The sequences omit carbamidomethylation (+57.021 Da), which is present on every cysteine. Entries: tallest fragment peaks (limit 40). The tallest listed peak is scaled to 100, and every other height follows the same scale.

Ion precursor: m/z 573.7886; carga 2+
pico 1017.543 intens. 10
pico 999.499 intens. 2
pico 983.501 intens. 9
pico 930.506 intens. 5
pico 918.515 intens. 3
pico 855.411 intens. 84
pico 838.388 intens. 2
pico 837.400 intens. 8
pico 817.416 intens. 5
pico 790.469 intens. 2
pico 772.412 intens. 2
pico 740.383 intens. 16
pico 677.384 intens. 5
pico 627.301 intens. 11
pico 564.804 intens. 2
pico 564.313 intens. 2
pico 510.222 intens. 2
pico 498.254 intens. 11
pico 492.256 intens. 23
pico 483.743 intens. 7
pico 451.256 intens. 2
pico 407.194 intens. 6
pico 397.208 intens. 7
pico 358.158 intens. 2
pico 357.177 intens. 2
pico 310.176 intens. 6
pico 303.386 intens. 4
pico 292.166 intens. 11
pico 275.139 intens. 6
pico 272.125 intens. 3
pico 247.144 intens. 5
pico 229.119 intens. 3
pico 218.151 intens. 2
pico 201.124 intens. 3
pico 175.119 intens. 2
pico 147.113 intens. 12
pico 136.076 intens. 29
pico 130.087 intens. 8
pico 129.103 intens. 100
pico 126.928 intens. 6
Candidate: YKDLETSYK
P(correct): 99%
Alternatives: none in contention
PTMs: none | Error: +1.9 ppm | Share of listed intensity explained: 84% | Cleavages seen: 8 of 8 | Precursor neutral mass: 1145.563 Da
What each peak is: 129.103 is y1-H2O, 130.087 is y1-NH3, 136.076 is Imm-Y, 147.113 is y1, 201.124 is internal-DL-CO, 229.119 is internal-DL, 275.139 is b2-NH3, 292.166 is b2, 310.176 is y2, 397.208 is y3, 407.194 is b3, 483.743 is y8-NH3^2, 492.256 is y8^2, 498.254 is y4, 627.301 is y5, 740.383 is y6, 837.400 is b7, 838.388 is y7-NH3, 855.411 is y7, 983.501 is y8

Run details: The sample was prepared from Stylophora pistillata. Tissue lysed in 5% SDS buffer with grinding and sonication, reduced (DTT), alkylated (IAA), ethanol-precipitated, digested with trypsin, C18 SPE desalted; label-free LC-MS/MS on Q Exactive HF (P. damicornis) and Orbitrap Fusion Lumos. Recorded for this sample: material: whole body tissue; treatment: seawater pCO2 ~940 ppm; time: 62 days; medium: seawater at 28 C; method: Q Exactive HF, label-free. The digesting enzyme was trypsin. MS2 fragmentation method: HCD.